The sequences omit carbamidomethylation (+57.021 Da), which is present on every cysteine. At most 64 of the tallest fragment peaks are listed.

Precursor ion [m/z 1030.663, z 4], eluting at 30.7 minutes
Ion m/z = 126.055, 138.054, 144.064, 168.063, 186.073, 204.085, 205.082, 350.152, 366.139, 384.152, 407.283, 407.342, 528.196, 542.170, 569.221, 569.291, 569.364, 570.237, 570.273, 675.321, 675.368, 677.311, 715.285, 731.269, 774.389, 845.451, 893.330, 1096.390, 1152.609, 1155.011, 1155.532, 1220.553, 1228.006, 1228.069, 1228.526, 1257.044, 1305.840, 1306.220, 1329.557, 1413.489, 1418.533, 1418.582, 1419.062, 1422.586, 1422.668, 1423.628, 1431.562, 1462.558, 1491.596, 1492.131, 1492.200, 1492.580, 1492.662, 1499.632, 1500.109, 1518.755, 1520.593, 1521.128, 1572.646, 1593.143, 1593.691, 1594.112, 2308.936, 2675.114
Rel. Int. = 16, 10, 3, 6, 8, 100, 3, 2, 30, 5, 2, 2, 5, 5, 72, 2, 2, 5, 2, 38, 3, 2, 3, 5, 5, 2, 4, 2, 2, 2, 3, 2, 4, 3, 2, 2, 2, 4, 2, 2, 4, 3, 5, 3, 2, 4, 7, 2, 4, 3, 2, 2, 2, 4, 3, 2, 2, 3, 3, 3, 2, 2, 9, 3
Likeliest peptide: FCYN(HexNAc6Hex4Fuc1)VSDCQSAVPGTMNR isolated at M+1
Confidence in the match: very likely
Intensity explained: 51% | Observed mass: 4118.623 Da (M+1 peak) | Residues the ladder does not order: F1-D7, C8-A11, P13-R18
What each peak is: 138.054 [HexNAc fragment oxonium] | 144.064 [HexNAc fragment oxonium] | 168.063 [HexNAc-2H2O oxonium] | 186.073 [HexNAc-H2O oxonium] | 204.085 [HexNAc oxonium] | 366.139 [HexHexNAc oxonium] | 528.196 [Hex2HexNAc oxonium] | 675.321 [y6] | 774.389 [y7] | 1220.553 [y11] | 1228.006 [Y1+Fuc^2] | 1329.557 [Y2+Fuc^2] | 1418.582 [Y4^2] | 1431.562 [b12] | 2308.936 [Y1]

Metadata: The analysed material came from Mus musculus. The proteins were cleaved with trypsin. Source instrument: TripleTOF 5600.